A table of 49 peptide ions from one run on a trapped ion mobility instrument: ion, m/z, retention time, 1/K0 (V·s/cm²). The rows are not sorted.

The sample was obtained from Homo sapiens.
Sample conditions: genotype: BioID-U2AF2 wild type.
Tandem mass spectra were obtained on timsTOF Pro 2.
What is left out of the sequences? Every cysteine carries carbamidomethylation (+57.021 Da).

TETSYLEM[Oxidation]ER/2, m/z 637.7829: 38.9 min, 1/K0 0.947
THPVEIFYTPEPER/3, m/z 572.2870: 58.6 min, 1/K0 0.880
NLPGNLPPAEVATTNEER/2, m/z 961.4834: 60.2 min, 1/K0 1.170
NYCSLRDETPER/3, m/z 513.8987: 34.0 min, 1/K0 0.825
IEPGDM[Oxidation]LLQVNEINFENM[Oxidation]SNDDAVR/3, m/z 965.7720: 83.6 min, 1/K0 1.028
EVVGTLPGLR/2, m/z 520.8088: 60.5 min, 1/K0 0.878
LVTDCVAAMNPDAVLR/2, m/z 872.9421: 77.2 min, 1/K0 1.111
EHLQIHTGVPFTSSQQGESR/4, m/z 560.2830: 51.3 min, 1/K0 0.930
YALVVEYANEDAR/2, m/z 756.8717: 61.7 min, 1/K0 1.072
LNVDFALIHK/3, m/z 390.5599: 66.4 min, 1/K0 0.746
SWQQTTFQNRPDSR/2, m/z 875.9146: 39.5 min, 1/K0 1.099
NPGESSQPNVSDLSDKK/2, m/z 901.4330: 35.5 min, 1/K0 1.145
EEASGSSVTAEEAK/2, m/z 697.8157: 30.0 min, 1/K0 0.952
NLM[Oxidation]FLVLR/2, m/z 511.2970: 77.1 min, 1/K0 0.883
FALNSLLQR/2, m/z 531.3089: 73.7 min, 1/K0 0.901
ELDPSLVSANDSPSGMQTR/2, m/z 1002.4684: 60.9 min, 1/K0 1.159
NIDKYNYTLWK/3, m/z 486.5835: 58.5 min, 1/K0 0.844
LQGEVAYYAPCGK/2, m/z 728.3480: 50.9 min, 1/K0 1.039
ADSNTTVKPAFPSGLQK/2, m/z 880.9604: 51.2 min, 1/K0 1.103
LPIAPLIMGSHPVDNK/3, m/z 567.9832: 70.8 min, 1/K0 0.922
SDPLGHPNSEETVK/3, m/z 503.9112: 32.3 min, 1/K0 0.848
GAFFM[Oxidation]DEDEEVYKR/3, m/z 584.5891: 56.3 min, 1/K0 0.864
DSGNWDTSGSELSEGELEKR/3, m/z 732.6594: 57.2 min, 1/K0 0.992
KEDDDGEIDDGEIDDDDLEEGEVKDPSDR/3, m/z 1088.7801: 58.0 min, 1/K0 1.052
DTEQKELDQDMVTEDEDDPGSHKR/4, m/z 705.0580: 41.8 min, 1/K0 0.912
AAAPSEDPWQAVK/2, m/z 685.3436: 56.0 min, 1/K0 0.995
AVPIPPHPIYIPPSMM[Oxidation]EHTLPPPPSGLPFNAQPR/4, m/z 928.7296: 86.1 min, 1/K0 0.965
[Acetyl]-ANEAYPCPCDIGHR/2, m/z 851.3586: 54.4 min, 1/K0 1.098
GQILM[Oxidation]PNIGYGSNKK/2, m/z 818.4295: 48.4 min, 1/K0 1.093
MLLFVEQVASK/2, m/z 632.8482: 77.0 min, 1/K0 0.953
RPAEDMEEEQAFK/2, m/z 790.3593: 38.4 min, 1/K0 1.054
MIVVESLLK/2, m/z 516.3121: 75.5 min, 1/K0 0.866
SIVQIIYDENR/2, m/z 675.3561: 69.8 min, 1/K0 0.974
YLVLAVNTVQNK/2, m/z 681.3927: 62.5 min, 1/K0 1.052
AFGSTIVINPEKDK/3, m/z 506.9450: 54.8 min, 1/K0 0.855
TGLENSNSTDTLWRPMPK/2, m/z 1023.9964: 59.7 min, 1/K0 1.226
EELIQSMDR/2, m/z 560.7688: 49.6 min, 1/K0 0.899
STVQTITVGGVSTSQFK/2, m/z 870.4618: 63.4 min, 1/K0 1.207
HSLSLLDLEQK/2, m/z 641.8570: 62.0 min, 1/K0 0.998
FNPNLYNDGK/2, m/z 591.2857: 46.0 min, 1/K0 0.919
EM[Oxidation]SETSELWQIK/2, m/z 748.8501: 63.7 min, 1/K0 1.036
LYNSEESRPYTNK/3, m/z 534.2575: 28.6 min, 1/K0 0.851
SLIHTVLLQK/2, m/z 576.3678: 56.7 min, 1/K0 0.941
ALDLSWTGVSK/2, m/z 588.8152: 70.3 min, 1/K0 0.918
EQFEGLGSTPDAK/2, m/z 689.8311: 50.2 min, 1/K0 0.996
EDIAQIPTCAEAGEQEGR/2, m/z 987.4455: 57.4 min, 1/K0 1.135
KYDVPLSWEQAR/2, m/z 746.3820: 59.0 min, 1/K0 1.055
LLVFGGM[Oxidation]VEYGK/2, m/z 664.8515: 69.8 min, 1/K0 0.998
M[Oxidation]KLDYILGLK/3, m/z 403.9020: 63.2 min, 1/K0 0.767